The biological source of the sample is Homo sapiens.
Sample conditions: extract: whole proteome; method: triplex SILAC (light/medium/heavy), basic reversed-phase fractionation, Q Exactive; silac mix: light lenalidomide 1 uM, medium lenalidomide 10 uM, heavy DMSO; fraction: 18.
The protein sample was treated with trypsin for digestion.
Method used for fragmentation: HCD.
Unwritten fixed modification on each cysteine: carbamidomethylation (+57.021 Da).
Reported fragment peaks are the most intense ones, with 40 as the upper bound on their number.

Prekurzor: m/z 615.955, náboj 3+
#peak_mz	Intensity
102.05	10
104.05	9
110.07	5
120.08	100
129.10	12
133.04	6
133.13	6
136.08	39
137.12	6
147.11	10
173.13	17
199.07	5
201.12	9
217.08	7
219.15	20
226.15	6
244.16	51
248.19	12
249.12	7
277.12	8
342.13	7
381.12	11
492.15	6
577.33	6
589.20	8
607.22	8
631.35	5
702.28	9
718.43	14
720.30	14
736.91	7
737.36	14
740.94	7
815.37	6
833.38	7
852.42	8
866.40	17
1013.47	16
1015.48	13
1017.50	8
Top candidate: QMMSELLFECYGIPK (0.99)
Modified residues: only the fixed ones
Calculated mass: 1844.8511 Da
Intensity explained: 69%
Bonds covered: 8 of 14
Stretches of unproven order: Q1-E5, Y11-I13
Interpreted peaks: 102.05 [immonium E], 104.05 [immonium M], 120.08 [immonium F], 129.10 [y1-H2O], 133.04 [immonium C(cam)], 136.08 [immonium Y], 147.11 [y1], 199.07 [internal SE-H2O], 217.08 [internal SE], 226.15 [y2-H2O], 244.16 [y2], 249.12 [internal FE-CO], 277.12 [internal FE], 381.12 [internal CYG], 577.33 [y5], 607.22 [b5], 720.30 [b6], 737.36 [y6], 815.37 [b7-H2O], 833.38 [b7], 866.40 [y7], 1013.47 [y8]